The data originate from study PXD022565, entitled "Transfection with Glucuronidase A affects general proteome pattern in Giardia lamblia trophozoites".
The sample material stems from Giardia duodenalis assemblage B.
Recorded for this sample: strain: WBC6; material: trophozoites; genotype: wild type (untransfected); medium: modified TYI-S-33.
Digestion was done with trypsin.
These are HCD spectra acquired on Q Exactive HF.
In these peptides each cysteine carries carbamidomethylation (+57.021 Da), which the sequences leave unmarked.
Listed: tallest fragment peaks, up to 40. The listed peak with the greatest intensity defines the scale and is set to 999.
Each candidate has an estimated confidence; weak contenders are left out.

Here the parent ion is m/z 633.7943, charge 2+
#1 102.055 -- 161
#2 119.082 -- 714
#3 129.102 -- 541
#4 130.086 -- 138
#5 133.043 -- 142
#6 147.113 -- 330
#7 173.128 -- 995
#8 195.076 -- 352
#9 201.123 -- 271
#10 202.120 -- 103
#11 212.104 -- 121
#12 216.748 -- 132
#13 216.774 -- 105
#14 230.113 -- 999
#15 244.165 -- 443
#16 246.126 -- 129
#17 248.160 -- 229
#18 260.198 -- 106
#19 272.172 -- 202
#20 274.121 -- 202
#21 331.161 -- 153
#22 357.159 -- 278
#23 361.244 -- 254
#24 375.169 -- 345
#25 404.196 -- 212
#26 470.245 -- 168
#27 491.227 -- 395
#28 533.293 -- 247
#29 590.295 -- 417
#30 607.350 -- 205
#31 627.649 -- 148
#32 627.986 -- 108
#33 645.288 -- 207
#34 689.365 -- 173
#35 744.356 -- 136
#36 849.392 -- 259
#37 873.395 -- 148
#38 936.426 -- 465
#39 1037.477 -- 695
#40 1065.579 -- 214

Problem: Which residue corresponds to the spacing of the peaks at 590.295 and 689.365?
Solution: The separation is 99.070, consistent with valine (V) at residue mass 99.068.

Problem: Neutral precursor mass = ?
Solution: 1265.574 Da, found by subtracting 1.00728 from the m/z and multiplying the difference by 2.

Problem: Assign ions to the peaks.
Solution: 147.113 (y1); 244.165 (y2); 404.196 (y3); 491.227 (y4); 590.295 (y5); 689.365 (y6); 849.392 (y7); 936.426 (y8); 1037.477 (y9); 230.113 (b2); 331.161 (b3); 129.102 (y1-H2O); 130.086 (y1-NH3); 212.104 (b2-H2O); 202.120 (a2); 133.043 (immonium C(cam))

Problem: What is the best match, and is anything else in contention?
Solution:
1. TQTSCVVSCPK (prob. 99%)

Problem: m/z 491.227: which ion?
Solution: The ion y4 gives the peak at m/z 491.227; it corresponds to the last 4 residues (SCPK), charge 1+.